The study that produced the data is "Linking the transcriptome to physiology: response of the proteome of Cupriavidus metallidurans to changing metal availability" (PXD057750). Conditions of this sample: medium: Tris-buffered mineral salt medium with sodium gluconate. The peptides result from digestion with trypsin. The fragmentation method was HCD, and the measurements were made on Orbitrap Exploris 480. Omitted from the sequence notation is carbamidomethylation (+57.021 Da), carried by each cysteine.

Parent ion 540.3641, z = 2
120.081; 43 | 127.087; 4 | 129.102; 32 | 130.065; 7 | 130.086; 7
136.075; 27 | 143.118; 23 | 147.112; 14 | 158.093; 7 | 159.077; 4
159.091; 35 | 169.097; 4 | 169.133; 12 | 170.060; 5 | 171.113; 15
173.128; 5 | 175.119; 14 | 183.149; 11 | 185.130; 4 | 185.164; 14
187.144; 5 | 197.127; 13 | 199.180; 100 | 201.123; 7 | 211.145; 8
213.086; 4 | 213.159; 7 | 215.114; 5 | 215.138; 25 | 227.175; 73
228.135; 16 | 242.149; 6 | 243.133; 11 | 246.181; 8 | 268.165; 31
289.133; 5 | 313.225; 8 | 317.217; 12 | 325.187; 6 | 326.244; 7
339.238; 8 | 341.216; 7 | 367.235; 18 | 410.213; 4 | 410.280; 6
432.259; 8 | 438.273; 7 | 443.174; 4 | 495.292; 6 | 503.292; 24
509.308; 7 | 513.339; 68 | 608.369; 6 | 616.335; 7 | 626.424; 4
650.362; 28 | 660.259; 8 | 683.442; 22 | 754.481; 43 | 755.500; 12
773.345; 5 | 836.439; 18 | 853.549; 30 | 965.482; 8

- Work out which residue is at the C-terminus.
  Residue: lysine (K).

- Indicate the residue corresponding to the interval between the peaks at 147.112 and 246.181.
  A gap of 99.069 fits valine (V), residue mass 99.068.

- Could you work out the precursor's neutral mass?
  (m/z − 1.00728) × 2 = 1078.714 Da.

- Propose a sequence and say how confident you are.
  1. LLVAGIPVAVK (99%)

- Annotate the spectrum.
  199.180 = a2, 227.175 = b2, 513.339 = y5, 754.481 = y8, 129.102 = y1-H2O, 268.165 = internal GIP, 853.549 = y9, 683.442 = y7, 367.235 = internal GIPV, 228.135 = internal VAG, 147.112 = y1, 317.217 = y3, 246.181 = y2, 130.086 = y1-NH3, 326.244 = b3, 341.216 = internal LVAG, 242.149 = internal AGI, 626.424 = y6

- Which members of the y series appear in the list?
  y1, y2, y3, y5, y6, y7, y8 and y9.

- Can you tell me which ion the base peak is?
  What appears at m/z 199.180 is a2, namely the first 2 residues (LL), charge 1+, minus CO.

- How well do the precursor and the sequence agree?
  The calculated value is m/z 540.3630, and the resulting error is +2.1 ppm.

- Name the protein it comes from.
  Bifunctional adenosylcobalamin biosynthesis protein (cobU, Q1LJM4), residues 199 to 209.